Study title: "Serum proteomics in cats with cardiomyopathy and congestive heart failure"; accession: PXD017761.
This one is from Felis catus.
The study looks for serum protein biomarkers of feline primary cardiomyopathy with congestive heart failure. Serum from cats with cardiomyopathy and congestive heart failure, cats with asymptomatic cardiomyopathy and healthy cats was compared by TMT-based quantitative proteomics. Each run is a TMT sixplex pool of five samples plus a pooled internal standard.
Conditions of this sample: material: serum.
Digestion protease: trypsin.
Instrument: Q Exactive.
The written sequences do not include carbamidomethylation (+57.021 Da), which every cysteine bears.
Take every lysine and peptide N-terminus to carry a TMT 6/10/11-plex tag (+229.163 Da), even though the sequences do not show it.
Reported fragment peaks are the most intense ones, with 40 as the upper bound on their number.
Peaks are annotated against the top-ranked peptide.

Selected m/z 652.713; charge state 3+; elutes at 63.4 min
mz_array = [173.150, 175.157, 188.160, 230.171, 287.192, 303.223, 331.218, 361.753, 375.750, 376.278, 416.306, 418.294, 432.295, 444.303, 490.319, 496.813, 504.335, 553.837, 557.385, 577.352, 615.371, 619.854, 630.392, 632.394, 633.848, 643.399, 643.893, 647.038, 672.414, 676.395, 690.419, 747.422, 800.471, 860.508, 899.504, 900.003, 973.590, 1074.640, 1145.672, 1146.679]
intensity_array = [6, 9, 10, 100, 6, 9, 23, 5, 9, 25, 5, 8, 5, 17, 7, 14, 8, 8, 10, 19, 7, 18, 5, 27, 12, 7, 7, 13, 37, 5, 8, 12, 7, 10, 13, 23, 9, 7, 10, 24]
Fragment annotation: y1 at 376.28, y2 at 490.32, y3 at 577.35, b2 2+ at 375.75, b3 2+ at 432.30, b4 2+ at 496.81, b5 2+ at 553.84, b6 2+ at 633.85, parent-NH3 3+ at 647.04, intact tag at 230.17
Candidate: YKIENCLSNK 0.99
Modifications: only the fixed ones | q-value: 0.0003 | Taxon: Felis catus | Measured neutral mass: 1955.117 Da | Order taken from the database: Y1-K2
Likely also present: TLLDQQK (2+, m/z 652.40): b2 at 444.30, y2 at 504.34, b3 at 557.39, y3 at 632.39, b4 at 672.41, y4 at 747.42, b5 at 800.47, y5 at 860.51, y6 at 973.59